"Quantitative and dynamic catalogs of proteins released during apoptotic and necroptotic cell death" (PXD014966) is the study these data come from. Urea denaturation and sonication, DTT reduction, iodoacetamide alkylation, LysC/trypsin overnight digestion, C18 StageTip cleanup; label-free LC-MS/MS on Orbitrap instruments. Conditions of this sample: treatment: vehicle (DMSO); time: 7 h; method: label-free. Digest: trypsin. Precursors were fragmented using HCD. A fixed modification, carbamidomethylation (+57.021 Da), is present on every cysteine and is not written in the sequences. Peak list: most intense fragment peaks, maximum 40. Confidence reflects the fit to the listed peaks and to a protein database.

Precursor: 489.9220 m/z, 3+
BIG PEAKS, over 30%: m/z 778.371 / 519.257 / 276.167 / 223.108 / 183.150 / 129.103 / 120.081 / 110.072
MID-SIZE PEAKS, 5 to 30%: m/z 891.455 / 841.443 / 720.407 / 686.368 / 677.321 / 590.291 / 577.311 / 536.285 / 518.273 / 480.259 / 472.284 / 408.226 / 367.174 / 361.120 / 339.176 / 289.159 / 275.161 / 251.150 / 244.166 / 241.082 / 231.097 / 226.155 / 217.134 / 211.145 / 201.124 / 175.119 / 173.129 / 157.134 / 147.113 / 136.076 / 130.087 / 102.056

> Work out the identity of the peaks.
110.072 -> H immonium, 175.119 -> y1, 183.150 -> a2, 211.145 -> b2, 251.150 -> internal-HL, 276.167 -> y2, 289.159 -> b6^2, 367.174 -> internal-ASAH, 519.257 -> y5, 577.311 -> b6, 590.291 -> y6, 677.321 -> y7, 778.371 -> y8, 891.455 -> y9

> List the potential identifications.
PLASAHLTSAAGDTR
Assignment confidence: very high, 99%
Other candidates: none found

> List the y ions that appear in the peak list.
y1, y2, y5, y6, y7, y8 and y9.